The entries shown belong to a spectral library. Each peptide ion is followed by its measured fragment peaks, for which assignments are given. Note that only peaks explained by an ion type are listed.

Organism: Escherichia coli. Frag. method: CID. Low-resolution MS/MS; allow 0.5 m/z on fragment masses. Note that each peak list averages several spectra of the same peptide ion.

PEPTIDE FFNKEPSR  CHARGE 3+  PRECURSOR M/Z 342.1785
120.3 13 imm. F
180.2 18 y3++
262.2 10 y2
267.1 17 a2
295.0 15 b2
308.9 3 y5++
324.8 23 b5-H2O++
333.7 92 b5++
336.3 10 parent-H2O+++
356.8 32 y6-H2O++
359.2 76 y3
360.2 13 y3 M+1
365.8 100 y6++
382.3 2 b6++
430.4 18 y7-H2O++
439.4 54 y7++
488.3 6 y4
489.3 2 y4 M+1
537.2 5 b4
666.2 6 b5
Probability correct: 0.99